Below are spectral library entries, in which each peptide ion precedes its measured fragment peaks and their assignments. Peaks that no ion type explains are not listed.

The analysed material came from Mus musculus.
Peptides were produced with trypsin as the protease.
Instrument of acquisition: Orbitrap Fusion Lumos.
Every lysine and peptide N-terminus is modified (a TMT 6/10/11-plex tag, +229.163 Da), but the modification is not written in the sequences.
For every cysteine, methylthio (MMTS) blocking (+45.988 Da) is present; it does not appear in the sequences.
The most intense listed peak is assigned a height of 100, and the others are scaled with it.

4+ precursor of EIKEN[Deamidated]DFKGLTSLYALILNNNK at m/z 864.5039
120.081 [14] = imm. F
136.076 [8] = imm. Y
230.170 [52] = intact tag
359.212 [5] = b1
376.275 [39] = y1
490.318 [23] = y2
537.315 [36] = b5 2+
594.829 [13] = b6 2+
604.361 [26] = y3
655.382 [5] = b11 3+
684.392 [19] = b12 3+
701.378 [17] = y4-NH3
718.404 [66] = y4
722.087 [34] = b13 3+
776.441 [75] = b14 3+
800.120 [100] = b15 3+
814.461 [16] = y5-NH3
831.487 [54] = y5
837.814 [30] = b16 3+
927.543 [5] = y6-NH3
944.571 [14] = y6
1017.078 [5] = b12-H2O 2+
1026.083 [8] = b12 2+
1057.654 [6] = y7
1073.620 [16] = b5
1082.626 [18] = b13 2+
1164.156 [25] = b14 2+
1188.647 [6] = b6
1199.675 [37] = b15 2+
1256.217 [21] = b16 2+
Probability: 98%